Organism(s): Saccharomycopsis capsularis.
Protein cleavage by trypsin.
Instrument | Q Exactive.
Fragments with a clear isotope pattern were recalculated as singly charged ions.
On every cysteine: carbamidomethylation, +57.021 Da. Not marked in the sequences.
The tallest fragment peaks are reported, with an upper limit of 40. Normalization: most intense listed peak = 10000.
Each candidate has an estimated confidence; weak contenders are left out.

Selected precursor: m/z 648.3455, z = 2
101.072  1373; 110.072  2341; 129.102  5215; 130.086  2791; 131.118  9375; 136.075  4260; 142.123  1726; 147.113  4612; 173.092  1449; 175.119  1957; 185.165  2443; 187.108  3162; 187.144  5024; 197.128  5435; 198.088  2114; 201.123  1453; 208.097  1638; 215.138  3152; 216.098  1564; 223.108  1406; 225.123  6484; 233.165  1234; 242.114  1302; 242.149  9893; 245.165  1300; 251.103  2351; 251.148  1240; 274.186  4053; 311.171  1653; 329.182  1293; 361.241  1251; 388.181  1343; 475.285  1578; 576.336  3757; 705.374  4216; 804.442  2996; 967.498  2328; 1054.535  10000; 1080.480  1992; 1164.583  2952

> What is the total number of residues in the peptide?
A total of 11 residues.

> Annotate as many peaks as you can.
* 147.113 = y1 +K
* 361.241 = y3 +TL
* 475.285 = y4 +N
* 576.336 = y5 +T
* 705.374 = y6 +E
* 804.442 = y7 +V
* 967.498 = y8 +Y
* 215.138 = b2 +IT
* 329.182 = b3 +N
* 129.102 = y1-H2O
* 130.086 = y1-NH3
* 1164.583 = y10-H2O
* 197.128 = b2-H2O
* 311.171 = b3-H2O
* 187.144 = a2
* 136.075 = imm. Y

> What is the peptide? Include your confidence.
1) ITNYVETNTLK (firm)